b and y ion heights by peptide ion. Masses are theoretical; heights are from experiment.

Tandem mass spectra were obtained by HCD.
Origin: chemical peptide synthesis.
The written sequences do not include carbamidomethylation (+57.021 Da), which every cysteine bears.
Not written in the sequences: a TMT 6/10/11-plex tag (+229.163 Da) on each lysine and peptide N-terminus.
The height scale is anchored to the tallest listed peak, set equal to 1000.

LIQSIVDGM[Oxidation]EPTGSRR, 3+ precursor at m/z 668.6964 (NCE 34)
mass = 175.119 intensity = 200 ion = y1
mass = 238.140 intensity = 50 ion = y4 2+
mass = 337.191 intensity = 650 ion = y6 2+
mass = 343.254 intensity = 200 ion = b1
mass = 401.712 intensity = 50 ion = y7 2+
mass = 456.338 intensity = 150 ion = b2
mass = 503.740 intensity = 1000 ion = y9 2+
mass = 584.397 intensity = 150 ion = b3
mass = 671.429 intensity = 300 ion = b4
mass = 673.374 intensity = 150 ion = y6
mass = 784.513 intensity = 200 ion = b5
mass = 915.485 intensity = 50 ion = b15 2+
mass = 998.608 intensity = 350 ion = b7

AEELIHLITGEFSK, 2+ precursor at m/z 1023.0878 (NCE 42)
mass = 301.207 intensity = 130 ion = b1
mass = 376.276 intensity = 380 ion = y1
mass = 430.250 intensity = 280 ion = b2
mass = 463.308 intensity = 190 ion = y2
mass = 559.292 intensity = 1000 ion = b3
mass = 610.376 intensity = 190 ion = y3
mass = 672.377 intensity = 1000 ion = b4
mass = 739.419 intensity = 60 ion = y4
mass = 785.461 intensity = 660 ion = b5
mass = 796.440 intensity = 160 ion = y5
mass = 897.488 intensity = 270 ion = y6
mass = 922.520 intensity = 400 ion = b6
mass = 1010.572 intensity = 180 ion = y7
mass = 1035.604 intensity = 140 ion = b7
mass = 1123.656 intensity = 100 ion = y8
mass = 1260.715 intensity = 110 ion = y9

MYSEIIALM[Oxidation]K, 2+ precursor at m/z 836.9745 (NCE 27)
mass = 361.211 intensity = 1000 ion = b1
mass = 376.276 intensity = 710 ion = y1
mass = 523.311 intensity = 400 ion = y2
mass = 524.274 intensity = 540 ion = b2
mass = 611.306 intensity = 190 ion = b3
mass = 636.395 intensity = 290 ion = y3
mass = 707.432 intensity = 580 ion = y4
mass = 740.349 intensity = 690 ion = b4
mass = 820.516 intensity = 500 ion = y5
mass = 853.433 intensity = 860 ion = b5
mass = 933.600 intensity = 180 ion = y6
mass = 966.517 intensity = 540 ion = b6
mass = 1037.554 intensity = 390 ion = b7
mass = 1062.643 intensity = 60 ion = y7
mass = 1149.675 intensity = 140 ion = y8
mass = 1150.638 intensity = 330 ion = b8
mass = 1297.673 intensity = 90 ion = b9
mass = 1312.738 intensity = 140 ion = y9

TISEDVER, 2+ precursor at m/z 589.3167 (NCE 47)
mass = 175.119 intensity = 1000 ion = y1
mass = 304.162 intensity = 80 ion = y2
mass = 331.218 intensity = 300 ion = b1
mass = 403.230 intensity = 440 ion = y3
mass = 444.302 intensity = 140 ion = b2
mass = 518.257 intensity = 80 ion = y4
mass = 531.334 intensity = 90 ion = b3
mass = 647.299 intensity = 10 ion = y5
mass = 660.377 intensity = 70 ion = b4
mass = 734.332 intensity = 40 ion = y6
mass = 775.404 intensity = 330 ion = b5
mass = 847.416 intensity = 30 ion = y7
mass = 874.472 intensity = 20 ion = b6

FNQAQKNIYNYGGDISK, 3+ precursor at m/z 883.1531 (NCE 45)
mass = 376.276 intensity = 900 ion = y1
mass = 377.239 intensity = 640 ion = b1
mass = 463.308 intensity = 1000 ion = y2
mass = 491.282 intensity = 640 ion = b2
mass = 576.392 intensity = 730 ion = y3
mass = 588.351 intensity = 360 ion = b6 2+
mass = 619.340 intensity = 850 ion = b3
mass = 645.372 intensity = 870 ion = b7 2+
mass = 690.377 intensity = 660 ion = b4
mass = 701.914 intensity = 150 ion = b8 2+
mass = 748.440 intensity = 190 ion = y5
mass = 783.446 intensity = 60 ion = b9 2+
mass = 805.462 intensity = 400 ion = y6
mass = 818.436 intensity = 620 ion = b5
mass = 840.467 intensity = 120 ion = b10 2+
mass = 950.510 intensity = 40 ion = b12 2+
mass = 968.525 intensity = 240 ion = y7
mass = 1082.568 intensity = 150 ion = y8
mass = 1136.592 intensity = 60 ion = b16 2+
mass = 1175.694 intensity = 80 ion = b6
mass = 1245.631 intensity = 150 ion = y9
mass = 1289.737 intensity = 110 ion = b7

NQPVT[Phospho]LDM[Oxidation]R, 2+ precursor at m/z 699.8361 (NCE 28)
mass = 322.154 intensity = 1000 ion = y2
mass = 344.213 intensity = 120 ion = b1
mass = 437.181 intensity = 50 ion = y3
mass = 472.272 intensity = 340 ion = b2
mass = 550.265 intensity = 190 ion = y4
mass = 927.401 intensity = 40 ion = y7
mass = 962.491 intensity = 30 ion = b6
mass = 1077.518 intensity = 190 ion = b7

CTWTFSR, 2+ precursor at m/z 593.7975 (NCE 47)
mass = 175.119 intensity = 1000 ion = y1
mass = 262.151 intensity = 210 ion = y2
mass = 390.201 intensity = 770 ion = b1
mass = 409.219 intensity = 130 ion = y3
mass = 491.249 intensity = 700 ion = b2
mass = 510.267 intensity = 130 ion = y4
mass = 677.328 intensity = 330 ion = b3
mass = 696.346 intensity = 110 ion = y5
mass = 778.376 intensity = 190 ion = b4
mass = 797.394 intensity = 110 ion = y6